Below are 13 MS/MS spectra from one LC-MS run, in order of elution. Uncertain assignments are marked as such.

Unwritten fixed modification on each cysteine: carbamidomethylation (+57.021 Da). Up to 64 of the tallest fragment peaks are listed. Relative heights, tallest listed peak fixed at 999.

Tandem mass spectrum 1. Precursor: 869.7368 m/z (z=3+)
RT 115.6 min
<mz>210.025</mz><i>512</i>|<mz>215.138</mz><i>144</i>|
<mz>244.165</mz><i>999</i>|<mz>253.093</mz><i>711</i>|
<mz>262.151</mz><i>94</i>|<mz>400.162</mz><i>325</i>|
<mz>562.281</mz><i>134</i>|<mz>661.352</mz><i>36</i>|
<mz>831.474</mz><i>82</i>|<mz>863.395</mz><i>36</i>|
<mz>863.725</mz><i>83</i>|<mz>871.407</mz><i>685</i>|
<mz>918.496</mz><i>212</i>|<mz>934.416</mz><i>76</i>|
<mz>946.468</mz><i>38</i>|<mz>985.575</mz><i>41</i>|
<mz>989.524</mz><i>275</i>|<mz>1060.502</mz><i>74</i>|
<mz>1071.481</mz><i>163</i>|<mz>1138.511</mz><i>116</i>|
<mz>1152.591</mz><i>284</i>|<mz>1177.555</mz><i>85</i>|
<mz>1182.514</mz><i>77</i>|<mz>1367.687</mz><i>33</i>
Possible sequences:
#1 DHFNTTSYQTTHLNGGAIMGTDPK isolated at M+1: 0.60
Annotated peaks: {"y(2)": 244.165, "b(2)": 253.093, "b(3)": 400.162, "parent-H2O^3+": 863.395, "parent-NH3^3+": 863.725, "y(10)": 946.468, "y(11)": 1060.502, "y(22)^2+": 1177.555}

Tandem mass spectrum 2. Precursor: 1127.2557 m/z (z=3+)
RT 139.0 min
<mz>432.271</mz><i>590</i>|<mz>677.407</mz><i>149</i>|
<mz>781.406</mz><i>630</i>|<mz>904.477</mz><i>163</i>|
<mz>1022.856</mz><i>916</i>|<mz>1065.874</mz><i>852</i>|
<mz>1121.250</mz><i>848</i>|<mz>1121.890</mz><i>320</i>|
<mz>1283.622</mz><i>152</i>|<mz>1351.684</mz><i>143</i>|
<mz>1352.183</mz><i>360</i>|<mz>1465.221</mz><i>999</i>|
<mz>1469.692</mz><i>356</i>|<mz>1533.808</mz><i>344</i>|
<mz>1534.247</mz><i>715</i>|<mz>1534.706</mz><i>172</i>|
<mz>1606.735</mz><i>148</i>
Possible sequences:
#1 AIKHGAVLENVVINDAKHADYTDVSLTQNSR isolated at M+1: 0.35
#2 AIKHGAVLENVVLDANKHADYTDVSLTQNSR isolated at M+1: 0.25
Different peptides fit this precursor.
Annotated peaks for the first candidate: {"b(4)-H2O": 432.271, "b(7)": 677.407, "y(8)": 904.477, "parent-NH3^3+": 1121.250, "y(11)": 1283.622, "y(24)^2+": 1351.684, "y(24)^2+ iso1": 1352.183, "y(27)^2+": 1465.221, "y(13)": 1469.692, "y(14)": 1606.735}

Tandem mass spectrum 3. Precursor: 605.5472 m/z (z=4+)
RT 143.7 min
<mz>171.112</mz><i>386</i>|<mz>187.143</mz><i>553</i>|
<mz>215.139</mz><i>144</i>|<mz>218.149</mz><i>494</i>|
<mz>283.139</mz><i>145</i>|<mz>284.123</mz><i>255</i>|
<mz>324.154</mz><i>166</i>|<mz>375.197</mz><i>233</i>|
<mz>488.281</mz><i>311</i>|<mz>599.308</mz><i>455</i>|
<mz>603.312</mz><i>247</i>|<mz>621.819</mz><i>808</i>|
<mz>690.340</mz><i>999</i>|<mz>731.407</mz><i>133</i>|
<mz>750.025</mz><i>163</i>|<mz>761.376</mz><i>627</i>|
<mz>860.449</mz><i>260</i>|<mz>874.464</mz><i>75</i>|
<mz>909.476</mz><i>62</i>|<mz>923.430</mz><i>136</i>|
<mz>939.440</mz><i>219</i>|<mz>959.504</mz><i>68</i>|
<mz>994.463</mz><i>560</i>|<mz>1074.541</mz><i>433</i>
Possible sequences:
#1 VASNGGKDWFNPADVEIERDAK isolated at M+1: 0.80
#2 VASN(deam)GGKDWFNPADVEIERDAK: 0.05
The extra dalton could be deamidation or an isotope peak.
Annotated peaks for the first candidate: {"b(2)": 171.112, "y(2)": 218.149, "int. NPA": 283.139, "int. PAD": 284.123, "y(11)^2+": 621.819, "y(6)": 731.407, "y(20)^3+": 750.025, "y(7)": 860.449, "y(8)": 959.504, "y(9)": 1074.541}

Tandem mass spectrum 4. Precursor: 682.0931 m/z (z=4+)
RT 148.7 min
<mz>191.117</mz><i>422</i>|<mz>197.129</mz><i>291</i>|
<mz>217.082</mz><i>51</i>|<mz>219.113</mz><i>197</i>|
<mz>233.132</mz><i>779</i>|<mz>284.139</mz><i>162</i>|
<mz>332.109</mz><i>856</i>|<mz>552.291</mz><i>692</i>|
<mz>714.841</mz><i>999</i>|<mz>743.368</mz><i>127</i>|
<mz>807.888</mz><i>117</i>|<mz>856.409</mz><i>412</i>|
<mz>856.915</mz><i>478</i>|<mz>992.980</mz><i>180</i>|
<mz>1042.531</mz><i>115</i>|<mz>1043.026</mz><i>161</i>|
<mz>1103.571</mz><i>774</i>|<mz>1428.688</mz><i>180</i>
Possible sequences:
#1 TDDLPVVGSQNLYLTGHDEVHSISK isolated at M+1: 0.30
#2 TDDLPVVGSQNLYLTGHDEVHSLSK isolated at M+1: 0.30
The I/L forms fit the peaks equally well.
Annotated peaks for the first candidate: {"b(2)": 217.082, "b(3)": 332.109, "y(13)^2+": 743.368, "y(18)^2+": 992.980, "y(19)^2+": 1042.531, "y(19)^2+ iso1": 1043.026}

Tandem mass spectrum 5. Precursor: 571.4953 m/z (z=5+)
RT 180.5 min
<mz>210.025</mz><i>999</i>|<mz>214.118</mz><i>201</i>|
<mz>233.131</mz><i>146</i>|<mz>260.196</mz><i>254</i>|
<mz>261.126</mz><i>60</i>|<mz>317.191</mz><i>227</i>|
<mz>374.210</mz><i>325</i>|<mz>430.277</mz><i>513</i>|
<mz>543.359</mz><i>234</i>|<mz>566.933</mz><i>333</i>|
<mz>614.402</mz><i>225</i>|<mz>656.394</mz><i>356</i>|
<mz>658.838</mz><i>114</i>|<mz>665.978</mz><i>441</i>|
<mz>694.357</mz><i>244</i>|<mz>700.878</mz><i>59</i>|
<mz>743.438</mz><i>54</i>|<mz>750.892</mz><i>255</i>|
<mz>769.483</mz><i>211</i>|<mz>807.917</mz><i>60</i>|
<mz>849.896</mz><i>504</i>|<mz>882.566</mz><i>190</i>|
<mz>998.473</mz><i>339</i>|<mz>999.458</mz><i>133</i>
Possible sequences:
#1 QAGQREDRYTHALGDPAEIEAILAAR isolated at M+2: 0.90
Annotated peaks: {"y(3)": 317.191, "y(4)": 430.277, "y(5)": 543.359, "b(15)^3+": 566.933, "y(6)": 614.402, "b(18)^3+": 665.978, "y(7)": 743.438, "b(15)^2+": 849.896, "b(18)^2+": 998.473}

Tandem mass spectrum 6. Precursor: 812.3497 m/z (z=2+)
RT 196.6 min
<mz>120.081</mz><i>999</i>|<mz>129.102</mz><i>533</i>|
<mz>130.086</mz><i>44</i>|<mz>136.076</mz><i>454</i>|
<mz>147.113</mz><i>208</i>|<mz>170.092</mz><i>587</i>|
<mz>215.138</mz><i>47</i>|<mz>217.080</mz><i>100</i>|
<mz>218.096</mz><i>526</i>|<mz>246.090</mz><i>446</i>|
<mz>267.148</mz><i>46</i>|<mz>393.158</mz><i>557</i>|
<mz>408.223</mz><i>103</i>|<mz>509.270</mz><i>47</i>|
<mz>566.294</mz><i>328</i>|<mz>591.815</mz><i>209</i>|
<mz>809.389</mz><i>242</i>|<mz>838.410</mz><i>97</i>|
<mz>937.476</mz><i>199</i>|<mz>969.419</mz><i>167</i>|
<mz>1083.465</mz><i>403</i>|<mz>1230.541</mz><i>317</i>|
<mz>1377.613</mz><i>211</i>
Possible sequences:
#1 NMFFNCGWGTGGFK isolated at M+1: 0.99
Annotated peaks: {"immonium F": 120.081, "y(1)-H2O": 129.102, "y(1)-NH3": 130.086, "y(1)": 147.113, "a(2)": 218.096, "b(2)": 246.090, "b(3)": 393.158, "y(4)": 408.223, "y(5)": 509.270, "y(6)": 566.294, "y(8)": 809.389, "y(9)": 969.419, "y(10)": 1083.465, "y(11)": 1230.541, "y(12)": 1377.613}

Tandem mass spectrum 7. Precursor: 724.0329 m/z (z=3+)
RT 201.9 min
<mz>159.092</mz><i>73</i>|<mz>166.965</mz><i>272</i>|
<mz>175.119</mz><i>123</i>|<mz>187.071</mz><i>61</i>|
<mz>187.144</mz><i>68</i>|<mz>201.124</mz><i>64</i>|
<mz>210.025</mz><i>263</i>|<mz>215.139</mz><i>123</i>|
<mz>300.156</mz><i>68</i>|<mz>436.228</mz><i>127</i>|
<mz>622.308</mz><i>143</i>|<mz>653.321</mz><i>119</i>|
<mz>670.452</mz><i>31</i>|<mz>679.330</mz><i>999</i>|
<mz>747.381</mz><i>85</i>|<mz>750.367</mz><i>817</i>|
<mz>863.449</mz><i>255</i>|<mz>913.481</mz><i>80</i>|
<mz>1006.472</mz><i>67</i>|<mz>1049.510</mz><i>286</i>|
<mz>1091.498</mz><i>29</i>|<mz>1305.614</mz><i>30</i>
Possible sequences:
#1 LTYQKQDELGELAGWFNR isolated at M+2: 0.99
Annotated peaks: {"immonium W": 159.092, "y(1)": 175.119, "int. GE": 187.071, "a(2)": 187.144, "b(2)": 215.139, "int. ELG": 300.156, "y(3)": 436.228, "y(4)": 622.308, "b(11)^2+": 653.321, "y(5)": 679.330, "y(6)": 750.367, "y(7)": 863.449, "b(8)": 1006.472, "y(9)": 1049.510, "b(11)": 1305.614}

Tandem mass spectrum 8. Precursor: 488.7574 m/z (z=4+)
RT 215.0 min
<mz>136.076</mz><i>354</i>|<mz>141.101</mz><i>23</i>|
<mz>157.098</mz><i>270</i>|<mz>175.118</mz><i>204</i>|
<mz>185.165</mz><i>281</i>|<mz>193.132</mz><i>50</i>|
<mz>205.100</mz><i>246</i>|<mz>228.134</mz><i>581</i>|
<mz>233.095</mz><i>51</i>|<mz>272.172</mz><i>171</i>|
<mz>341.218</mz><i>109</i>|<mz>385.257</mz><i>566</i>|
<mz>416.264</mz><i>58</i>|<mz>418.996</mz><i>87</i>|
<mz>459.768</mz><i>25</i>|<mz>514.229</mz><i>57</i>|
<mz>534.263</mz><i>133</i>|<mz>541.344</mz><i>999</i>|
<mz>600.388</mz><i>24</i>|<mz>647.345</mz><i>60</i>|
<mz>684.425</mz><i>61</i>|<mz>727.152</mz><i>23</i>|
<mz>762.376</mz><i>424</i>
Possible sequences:
#1 TMADSALHEAAQALGVPLR isolated at M+1: 0.85
Annotated peaks: {"int. GV": 157.098, "y(1)": 175.118, "y(3)^2+": 193.132, "a(2)": 205.100, "b(2)": 233.095, "int. ALGV": 341.218, "y(3)": 385.257, "b(10)^2+": 514.229, "y(5)": 541.344}

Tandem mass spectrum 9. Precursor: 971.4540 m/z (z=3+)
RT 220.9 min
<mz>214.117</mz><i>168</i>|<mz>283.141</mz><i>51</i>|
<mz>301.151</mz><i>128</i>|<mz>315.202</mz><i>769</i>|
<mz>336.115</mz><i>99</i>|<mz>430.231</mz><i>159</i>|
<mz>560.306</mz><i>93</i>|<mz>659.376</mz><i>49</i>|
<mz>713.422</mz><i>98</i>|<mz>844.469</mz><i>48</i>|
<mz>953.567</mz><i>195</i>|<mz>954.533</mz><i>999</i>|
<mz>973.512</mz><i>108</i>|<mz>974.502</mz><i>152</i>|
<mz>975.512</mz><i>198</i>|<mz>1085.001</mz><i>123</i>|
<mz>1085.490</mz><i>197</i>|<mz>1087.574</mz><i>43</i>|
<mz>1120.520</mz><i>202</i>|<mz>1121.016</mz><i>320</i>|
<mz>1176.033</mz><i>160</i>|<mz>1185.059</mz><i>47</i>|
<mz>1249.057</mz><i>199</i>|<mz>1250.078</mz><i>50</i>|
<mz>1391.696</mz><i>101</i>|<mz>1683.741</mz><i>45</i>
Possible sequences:
#1 VNSLEQAMQLINDHEYGNGTCIFTR isolated at M+2: 0.85
Annotated peaks: {"b(2)": 214.117, "b(3)-H2O": 283.141, "b(3)": 301.151, "y(18)^2+": 1085.001, "y(19)^2+": 1120.520, "y(19)^2+ iso1": 1121.016, "y(20)-NH3^2+": 1176.033, "y(21)^2+": 1249.057, "y(14)": 1683.741}

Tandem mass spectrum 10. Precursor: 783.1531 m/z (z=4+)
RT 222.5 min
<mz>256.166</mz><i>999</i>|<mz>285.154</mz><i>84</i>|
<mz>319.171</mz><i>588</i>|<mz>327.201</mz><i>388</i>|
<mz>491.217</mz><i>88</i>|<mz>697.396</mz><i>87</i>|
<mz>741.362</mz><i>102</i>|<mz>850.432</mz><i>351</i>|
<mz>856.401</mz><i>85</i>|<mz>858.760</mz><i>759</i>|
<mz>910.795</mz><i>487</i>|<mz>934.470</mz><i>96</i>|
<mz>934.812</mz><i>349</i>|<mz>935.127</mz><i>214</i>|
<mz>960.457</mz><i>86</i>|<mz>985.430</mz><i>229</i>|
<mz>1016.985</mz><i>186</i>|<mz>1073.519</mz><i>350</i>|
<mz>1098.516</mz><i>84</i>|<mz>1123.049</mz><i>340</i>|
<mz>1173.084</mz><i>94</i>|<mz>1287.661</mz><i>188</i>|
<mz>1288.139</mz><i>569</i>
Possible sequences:
#1 ALAAAGVTEVVINHAWLGQQIEDHLGDGSR isolated at M+2: 0.90
Annotated peaks: {"b(3)": 256.166, "y(3)": 319.171, "b(4)": 327.201, "y(5)": 491.217, "y(7)": 741.362, "y(8)": 856.401, "y(23)^3+": 858.760, "y(25)^3+": 910.795, "y(26)^3+": 934.470, "y(26)^3+ iso1": 934.812, "y(9)": 985.430, "y(18)^2+": 1016.985, "y(19)^2+": 1073.519, "y(10)": 1098.516, "y(20)^2+": 1123.049, "y(23)^2+": 1287.661}

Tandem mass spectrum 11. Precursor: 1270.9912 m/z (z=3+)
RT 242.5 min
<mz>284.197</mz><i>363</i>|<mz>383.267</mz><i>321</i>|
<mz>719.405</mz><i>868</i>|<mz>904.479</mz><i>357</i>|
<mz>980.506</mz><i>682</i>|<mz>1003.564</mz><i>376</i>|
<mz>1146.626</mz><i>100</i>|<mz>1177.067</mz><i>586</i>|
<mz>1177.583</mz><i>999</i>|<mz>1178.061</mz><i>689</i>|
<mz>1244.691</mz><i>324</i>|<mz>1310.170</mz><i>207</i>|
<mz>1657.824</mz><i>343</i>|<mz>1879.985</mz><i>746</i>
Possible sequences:
#1 LGILVGSDSWYPENHQQLTEQAVQLVANPAFLSGK isolated at M+1: 0.60
Annotated peaks: {"b(3)": 284.197, "y(7)": 719.405, "y(9)": 904.479, "y(10)": 1003.564, "y(12)": 1244.691, "y(24)^2+": 1310.170, "y(30)^2+": 1657.824}

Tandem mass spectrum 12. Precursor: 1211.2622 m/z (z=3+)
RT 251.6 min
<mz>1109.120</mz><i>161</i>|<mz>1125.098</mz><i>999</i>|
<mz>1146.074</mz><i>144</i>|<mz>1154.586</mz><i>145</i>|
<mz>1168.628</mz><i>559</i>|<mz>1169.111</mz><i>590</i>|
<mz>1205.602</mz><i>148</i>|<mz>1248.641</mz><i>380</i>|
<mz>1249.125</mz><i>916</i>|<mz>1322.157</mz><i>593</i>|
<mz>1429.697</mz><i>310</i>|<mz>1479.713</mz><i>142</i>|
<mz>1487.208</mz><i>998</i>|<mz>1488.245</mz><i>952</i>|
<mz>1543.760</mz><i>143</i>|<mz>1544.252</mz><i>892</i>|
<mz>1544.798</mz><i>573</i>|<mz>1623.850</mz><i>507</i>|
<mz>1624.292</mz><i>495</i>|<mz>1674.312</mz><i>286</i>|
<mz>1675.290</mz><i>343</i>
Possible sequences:
#1 GILTCIDNTFCSPWNQRPITLGVDLVMHSASK isolated at M+1: 0.85
Annotated peaks: {"y(20)^2+": 1125.098, "y(21)^2+": 1168.628, "y(22)^2+": 1248.641, "y(23)^2+": 1322.157, "y(25)^2+": 1429.697, "y(26)^2+": 1487.208, "y(27)^2+": 1543.760, "y(27)^2+ iso1": 1544.252, "y(29)^2+": 1674.312}

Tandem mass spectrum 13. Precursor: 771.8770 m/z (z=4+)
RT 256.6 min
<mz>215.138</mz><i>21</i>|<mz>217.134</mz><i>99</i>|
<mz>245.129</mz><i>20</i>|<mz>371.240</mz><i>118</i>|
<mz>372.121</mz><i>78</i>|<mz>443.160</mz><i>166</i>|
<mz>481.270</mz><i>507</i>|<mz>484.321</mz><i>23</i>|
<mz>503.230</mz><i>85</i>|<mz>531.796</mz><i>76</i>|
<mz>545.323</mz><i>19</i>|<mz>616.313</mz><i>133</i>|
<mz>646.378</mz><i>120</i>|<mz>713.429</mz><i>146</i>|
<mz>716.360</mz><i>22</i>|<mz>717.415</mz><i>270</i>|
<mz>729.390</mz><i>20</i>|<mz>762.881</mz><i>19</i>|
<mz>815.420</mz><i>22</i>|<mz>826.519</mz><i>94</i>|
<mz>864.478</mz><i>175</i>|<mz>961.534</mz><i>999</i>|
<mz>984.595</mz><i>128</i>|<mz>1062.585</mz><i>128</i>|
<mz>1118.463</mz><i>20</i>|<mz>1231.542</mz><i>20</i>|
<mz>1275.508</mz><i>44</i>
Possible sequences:
#1 QMEAMGCDSVAIKDMAGLLTPFATGELVK isolated at M+1: 0.50
#2 Q(deam)MEAMGCDSVAIKDMAGLLTPFATGELVK: 0.05
The extra dalton could be deamidation or an isotope peak.
Annotated peaks for the first candidate: {"int. LT": 215.138, "int. PF-CO": 217.134, "int. PF": 245.129, "b(3)-NH3": 372.121, "b(4)-NH3": 443.160, "y(9)^2+": 481.270, "y(10)^2+": 531.796, "y(5)": 545.323, "y(6)": 646.378, "y(7)": 717.415, "y(8)": 864.478, "y(9)": 961.534, "y(10)": 1062.585, "b(12)-H2O": 1275.508}

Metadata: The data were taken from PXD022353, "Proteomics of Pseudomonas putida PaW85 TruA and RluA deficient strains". The sample was obtained from Pseudomonas putida KT2440. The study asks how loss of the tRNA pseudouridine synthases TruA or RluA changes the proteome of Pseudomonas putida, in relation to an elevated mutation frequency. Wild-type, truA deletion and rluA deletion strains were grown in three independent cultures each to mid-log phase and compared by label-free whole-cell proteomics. Cleaved with trypsin. Recorded on LTQ Orbitrap XL.